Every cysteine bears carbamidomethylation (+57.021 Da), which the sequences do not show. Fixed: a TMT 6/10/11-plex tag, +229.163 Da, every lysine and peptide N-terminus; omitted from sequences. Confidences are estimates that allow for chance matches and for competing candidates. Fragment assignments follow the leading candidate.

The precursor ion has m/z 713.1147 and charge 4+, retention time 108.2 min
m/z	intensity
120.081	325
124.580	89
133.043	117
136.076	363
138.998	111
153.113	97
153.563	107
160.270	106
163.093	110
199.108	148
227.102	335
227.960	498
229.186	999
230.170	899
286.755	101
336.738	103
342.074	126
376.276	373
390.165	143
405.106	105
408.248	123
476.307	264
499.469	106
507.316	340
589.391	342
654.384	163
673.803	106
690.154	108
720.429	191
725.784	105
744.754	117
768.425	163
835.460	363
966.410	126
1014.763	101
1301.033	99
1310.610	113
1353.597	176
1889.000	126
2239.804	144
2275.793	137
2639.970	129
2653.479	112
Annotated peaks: 376.276 = y1 +K | 507.316 = y2 +M | 654.384 = y3 +F | 768.425 = y4 +N | 476.307 = b2 +VF | 589.391 = b3 +I | 720.429 = b4 +M | 835.460 = b5 +D | 1353.597 = b9 | 390.165 = PEY internal | 405.106 = CED internal | 120.081 = immonium F | 133.043 = immonium C(cam) | 136.076 = immonium Y | 230.170 = whole tag
Best candidate: VFIMDNCEDLIPEYLNFMK (99%)
Modifications: only the fixed ones; Theoretical neutral mass: 2848.4255 Da; Precursor mass error: +1.5 ppm; Bonds covered: 9 of 18; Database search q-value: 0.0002; Taxon: Drosophila melanogaster

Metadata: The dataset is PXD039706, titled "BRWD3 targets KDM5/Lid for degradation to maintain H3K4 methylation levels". The sample comes from Drosophila melanogaster. Conditions of this sample: material: embryos; time: 18-24 h after egg laying; extract: anti-HA immunoprecipitation; mixed conditions: BRWD3-HA IP and Oregon-R control IP, 3 replicates each. The proteins were cleaved with trypsin. Peptides were fragmented with HCD and the spectra were recorded on Orbitrap Fusion.